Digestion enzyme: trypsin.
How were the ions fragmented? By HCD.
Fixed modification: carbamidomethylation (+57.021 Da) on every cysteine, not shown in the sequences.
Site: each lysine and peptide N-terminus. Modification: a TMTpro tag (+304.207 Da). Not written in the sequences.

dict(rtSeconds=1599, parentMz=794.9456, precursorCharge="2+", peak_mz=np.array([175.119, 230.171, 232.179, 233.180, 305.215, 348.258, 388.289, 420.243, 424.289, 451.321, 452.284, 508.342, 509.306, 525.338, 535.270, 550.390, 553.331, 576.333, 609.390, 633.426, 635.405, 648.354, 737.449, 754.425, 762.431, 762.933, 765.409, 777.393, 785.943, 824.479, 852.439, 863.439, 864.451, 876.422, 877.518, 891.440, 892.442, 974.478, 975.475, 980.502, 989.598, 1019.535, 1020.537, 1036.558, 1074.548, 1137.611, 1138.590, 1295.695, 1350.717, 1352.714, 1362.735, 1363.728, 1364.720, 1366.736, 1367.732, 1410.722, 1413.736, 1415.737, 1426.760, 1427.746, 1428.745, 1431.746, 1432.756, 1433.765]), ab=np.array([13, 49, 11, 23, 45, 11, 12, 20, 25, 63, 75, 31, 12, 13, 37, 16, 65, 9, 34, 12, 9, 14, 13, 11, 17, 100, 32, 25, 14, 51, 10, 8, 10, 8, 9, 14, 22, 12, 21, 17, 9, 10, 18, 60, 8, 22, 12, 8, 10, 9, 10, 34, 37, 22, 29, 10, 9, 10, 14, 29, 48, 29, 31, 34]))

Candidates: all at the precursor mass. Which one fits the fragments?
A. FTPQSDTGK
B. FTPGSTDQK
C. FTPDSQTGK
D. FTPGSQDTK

C. The counts of b and y ions that match are 9 for A, 6 for B, 12 for C and 6 for D.

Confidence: 99%
Annotated peaks: cleaved tag at 305.215 | a1 at 424.289 | y1 at 451.321 | b1 at 452.284 | y2 at 508.342 | a2 at 525.338 | b2 at 553.331 | y3 at 609.390 | y4 at 737.449 | b4 at 765.409 | precursor-H2O++ at 785.943 | y5 at 824.479 | b5 at 852.439 | b6 at 980.502 | y7-NH3 at 1019.535 | y7 at 1036.558 | y8 at 1137.611